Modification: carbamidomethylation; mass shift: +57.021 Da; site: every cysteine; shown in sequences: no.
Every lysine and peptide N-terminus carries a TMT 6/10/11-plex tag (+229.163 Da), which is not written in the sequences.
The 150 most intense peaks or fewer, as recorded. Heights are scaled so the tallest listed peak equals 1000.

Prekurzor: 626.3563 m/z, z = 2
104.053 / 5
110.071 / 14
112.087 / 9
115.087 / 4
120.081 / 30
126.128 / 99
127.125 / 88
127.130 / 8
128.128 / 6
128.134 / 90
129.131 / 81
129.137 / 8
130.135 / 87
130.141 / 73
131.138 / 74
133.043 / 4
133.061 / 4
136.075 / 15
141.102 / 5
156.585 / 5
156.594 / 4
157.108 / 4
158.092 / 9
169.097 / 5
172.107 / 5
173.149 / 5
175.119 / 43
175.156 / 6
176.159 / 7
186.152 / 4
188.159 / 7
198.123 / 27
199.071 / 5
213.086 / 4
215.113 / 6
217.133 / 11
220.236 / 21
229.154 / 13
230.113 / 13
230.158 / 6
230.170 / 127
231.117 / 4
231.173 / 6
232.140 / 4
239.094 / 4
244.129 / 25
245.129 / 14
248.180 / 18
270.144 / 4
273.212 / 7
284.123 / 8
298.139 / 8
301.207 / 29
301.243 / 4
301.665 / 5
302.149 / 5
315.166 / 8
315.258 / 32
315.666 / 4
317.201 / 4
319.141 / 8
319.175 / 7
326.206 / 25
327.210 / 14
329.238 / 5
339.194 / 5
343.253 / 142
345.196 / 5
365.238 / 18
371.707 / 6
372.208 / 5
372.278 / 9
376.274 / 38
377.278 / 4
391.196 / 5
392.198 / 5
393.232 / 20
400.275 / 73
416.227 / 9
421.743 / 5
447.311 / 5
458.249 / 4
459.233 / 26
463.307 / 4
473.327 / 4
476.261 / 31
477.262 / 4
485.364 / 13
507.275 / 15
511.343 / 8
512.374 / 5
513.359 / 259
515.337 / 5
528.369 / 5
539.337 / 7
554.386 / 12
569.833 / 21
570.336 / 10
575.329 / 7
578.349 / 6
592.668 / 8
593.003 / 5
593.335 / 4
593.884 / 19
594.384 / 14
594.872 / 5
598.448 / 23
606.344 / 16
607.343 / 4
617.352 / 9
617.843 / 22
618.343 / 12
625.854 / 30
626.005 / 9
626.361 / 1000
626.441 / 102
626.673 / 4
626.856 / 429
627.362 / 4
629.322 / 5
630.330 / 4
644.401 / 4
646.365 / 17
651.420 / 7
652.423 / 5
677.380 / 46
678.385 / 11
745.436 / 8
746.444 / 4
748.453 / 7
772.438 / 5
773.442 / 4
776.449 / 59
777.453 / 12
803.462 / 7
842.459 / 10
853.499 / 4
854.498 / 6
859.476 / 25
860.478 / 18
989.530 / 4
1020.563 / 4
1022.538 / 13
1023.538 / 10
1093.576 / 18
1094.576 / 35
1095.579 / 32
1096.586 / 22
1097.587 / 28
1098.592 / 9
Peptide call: YNVAVPFGR 99%
Monoisotopic mass: 1250.6974 Da; Precursor mass error: +0.5 ppm; Explained intensity: 30%; Bond coverage: 7 of 8; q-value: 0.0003
Explained peaks:
| m/z | ion |
|---|---|
| 112.087 | imm. R-NH3 |
| 120.081 | imm. F |
| 126.128 | tag reporter |
| 127.125 | tag reporter |
| 127.130 | tag reporter |
| 128.128 | tag reporter |
| 128.134 | tag reporter |
| 129.131 | tag reporter |
| 129.137 | tag reporter |
| 130.135 | tag reporter |
| 130.141 | tag reporter |
| 131.138 | tag reporter |
| 136.075 | imm. Y |
| 157.108 | y1-H2O |
| 158.092 | y1-NH3 |
| 175.119 | y1 |
| 215.113 | y2-NH3 |
| 230.170 | whole tag |
| 231.173 | whole tag isotope |
| 232.140 | y2 |
| 302.149 | internal PFG |
| 365.238 | a1 |
| 393.232 | b1 |
| 458.249 | y4-H2O |
| 459.233 | y4-NH3 |
| 476.261 | y4 |
| 477.262 | y4 isotope |
| 507.275 | b2 |
| 575.329 | y5 |
| 578.349 | a3 |
| 606.344 | b3 |
| 607.343 | b3 isotope |
| 617.352 | prec-H2O²⁺ |
| 617.843 | prec-NH3²⁺ |
| 618.343 | prec-NH3²⁺ isotope |
| 646.365 | y6 |
| 677.380 | b4 |
| 678.385 | b4 isotope |
| 745.436 | y7 |
| 746.444 | y7 isotope |
| 748.453 | a5 |
| 776.449 | b5 |
| 777.453 | b5 isotope |
| 859.476 | y8 |
| 860.478 | y8 isotope |
| 1020.563 | b7 |

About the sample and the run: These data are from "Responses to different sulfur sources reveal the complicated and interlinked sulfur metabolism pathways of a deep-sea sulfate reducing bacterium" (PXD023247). The biological material was derived from Oceanidesulfovibrio marinus. Sample details: run type: fraction series; strain: CS1; material: cells. Proteolysis: trypsin. The peptide ions were fragmented by HCD; the mass spectrometer was Q Exactive Plus.